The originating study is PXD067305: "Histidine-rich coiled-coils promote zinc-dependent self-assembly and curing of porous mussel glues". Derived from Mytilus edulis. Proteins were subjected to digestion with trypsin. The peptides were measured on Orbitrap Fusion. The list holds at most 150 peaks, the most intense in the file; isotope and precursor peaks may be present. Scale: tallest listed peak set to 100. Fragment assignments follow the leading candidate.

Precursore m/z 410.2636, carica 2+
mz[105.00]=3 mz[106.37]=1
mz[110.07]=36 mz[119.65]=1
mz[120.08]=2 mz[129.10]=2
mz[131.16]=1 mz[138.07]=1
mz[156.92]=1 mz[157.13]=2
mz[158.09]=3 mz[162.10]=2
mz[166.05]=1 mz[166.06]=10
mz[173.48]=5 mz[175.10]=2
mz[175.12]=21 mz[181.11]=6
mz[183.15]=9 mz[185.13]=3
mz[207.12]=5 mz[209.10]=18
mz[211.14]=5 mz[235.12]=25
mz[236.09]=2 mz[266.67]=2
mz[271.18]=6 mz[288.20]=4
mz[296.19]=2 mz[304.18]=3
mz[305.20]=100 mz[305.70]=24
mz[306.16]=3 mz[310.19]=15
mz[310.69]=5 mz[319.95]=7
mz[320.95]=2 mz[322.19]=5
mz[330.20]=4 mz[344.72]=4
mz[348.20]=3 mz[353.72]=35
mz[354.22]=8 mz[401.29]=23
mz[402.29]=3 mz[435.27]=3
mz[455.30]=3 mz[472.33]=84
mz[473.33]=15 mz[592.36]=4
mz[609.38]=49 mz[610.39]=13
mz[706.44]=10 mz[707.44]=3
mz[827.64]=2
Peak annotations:
  175.12 y1
  288.20 y2
  401.29 y3
  472.33 y4
  609.38 y5
  305.20 y5^2
  706.44 y6
  353.72 y6^2
  211.14 b2
  348.20 b3
  158.09 y1-NH3
  271.18 y2-NH3
  455.30 y4-NH3
  592.36 y5-NH3
  330.20 b3-H2O
  183.15 a2
  157.13 AI-CO internal
  181.11 HA-CO internal
  185.13 AI internal
  207.12 PH-CO internal
  209.10 HA internal
  235.12 PH internal
  306.16 PHA internal
  322.19 HAI internal
  435.27 HAIL internal
  110.07 H immonium
  305.70 y5^2 isotope
  354.22 y6^2 isotope
  402.29 y3 isotope
  473.33 y4 isotope
  610.39 y5 isotope
  707.44 y6 isotope
First choice: LPHAILR
Assignment confidence: possible, 50%
Also possible: LPHAIIR, possible, 50%
Observed mass: 818.513 Da